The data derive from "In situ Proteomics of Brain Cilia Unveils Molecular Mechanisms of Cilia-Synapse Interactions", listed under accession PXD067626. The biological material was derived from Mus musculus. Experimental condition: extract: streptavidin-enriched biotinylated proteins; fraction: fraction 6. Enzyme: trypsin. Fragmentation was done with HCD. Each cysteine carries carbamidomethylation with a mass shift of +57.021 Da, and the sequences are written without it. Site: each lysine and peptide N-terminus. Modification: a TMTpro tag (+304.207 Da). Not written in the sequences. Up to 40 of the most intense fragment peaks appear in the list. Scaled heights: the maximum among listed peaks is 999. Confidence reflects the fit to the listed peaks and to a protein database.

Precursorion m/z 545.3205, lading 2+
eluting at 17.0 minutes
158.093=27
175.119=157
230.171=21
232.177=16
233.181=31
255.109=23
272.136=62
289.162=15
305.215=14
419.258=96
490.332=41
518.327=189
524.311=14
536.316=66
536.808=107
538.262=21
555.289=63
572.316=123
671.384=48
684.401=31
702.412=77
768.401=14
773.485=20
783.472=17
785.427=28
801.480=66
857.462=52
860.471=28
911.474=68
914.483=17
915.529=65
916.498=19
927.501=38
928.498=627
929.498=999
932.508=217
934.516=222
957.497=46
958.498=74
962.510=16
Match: NVPSVNR (high)
Mods: only the fixed ones
Elemental formula: C40[13C]7H81N13[15N]2O14
Precursor mass error: +0.1 ppm
Matched intensity: 33%
Bonds covered: 5 of 6
Protein match: Protein FAM91A1 (Fam91a1, Q3UVG3)
Protein's organism: Mus musculus
Measured neutral mass: 1088.626 Da
Residues whose order the peaks leave open: P3-S4
Peaks accounted for: y1-NH3 158.093, y1 175.119, y2-NH3 272.136, y2 289.162, tag ion 305.215, b1 419.258, a2 490.332, b2 518.327, parent-H2O^2+ 536.316, parent-NH3^2+ 536.808, y5-NH3 555.289, y5 572.316, y6 671.384, b4-H2O 684.401, b4 702.412, a5 773.485, b5-H2O 783.472, b5 801.480, b6 915.529